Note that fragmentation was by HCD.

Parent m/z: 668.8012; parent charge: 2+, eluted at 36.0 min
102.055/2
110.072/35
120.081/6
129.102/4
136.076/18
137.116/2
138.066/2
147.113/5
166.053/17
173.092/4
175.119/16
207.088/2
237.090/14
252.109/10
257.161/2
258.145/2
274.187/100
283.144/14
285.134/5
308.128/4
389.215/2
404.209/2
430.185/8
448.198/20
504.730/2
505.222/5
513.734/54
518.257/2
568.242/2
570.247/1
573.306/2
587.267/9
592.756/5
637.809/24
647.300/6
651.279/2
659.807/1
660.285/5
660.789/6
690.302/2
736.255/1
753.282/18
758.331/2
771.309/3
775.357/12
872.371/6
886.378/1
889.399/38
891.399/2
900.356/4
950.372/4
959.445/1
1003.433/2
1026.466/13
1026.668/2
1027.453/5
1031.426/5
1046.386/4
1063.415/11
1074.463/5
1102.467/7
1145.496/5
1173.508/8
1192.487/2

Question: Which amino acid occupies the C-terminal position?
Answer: Arginine, R.

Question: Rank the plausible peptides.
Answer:
* YFHNQEEN(deam)VR - confident

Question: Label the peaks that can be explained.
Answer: [(175.12, "y1"), (274.19, "y2"), (389.22, "y3"), (518.26, "y4"), (647.30, "y5"), (775.36, "y6"), (889.40, "y7"), (1026.47, "y8"), (513.73, "y8++"), (587.27, "y9++"), (448.20, "b3"), (690.30, "b5"), (1063.42, "b8"), (257.16, "y2-NH3"), (758.33, "y6-NH3"), (872.37, "y7-NH3"), (504.73, "y8-H2O++"), (505.22, "y8-NH3++"), (430.19, "b3-H2O"), (1046.39, "b8-NH3"), (283.14, "a2"), (660.29, "precursor-NH3++"), (252.11, "internal HN"), (285.13, "internal FH"), (102.06, "immonium E"), (110.07, "immonium H"), (120.08, "immonium F"), (136.08, "immonium Y"), (660.79, "precursor-NH3++ isotope")]

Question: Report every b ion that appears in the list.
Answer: b3, b5 and b8.

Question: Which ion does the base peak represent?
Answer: For m/z 274.187, the assignment is y2: the last 2 residues (VR), charge 1+.

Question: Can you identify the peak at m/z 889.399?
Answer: The ion observed at m/z 889.399 is y7. It represents the last 7 residues (NQEENVR), charge 1+.

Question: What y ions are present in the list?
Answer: y1, y2, y3, y4, y5, y6, y7, y8 and y9.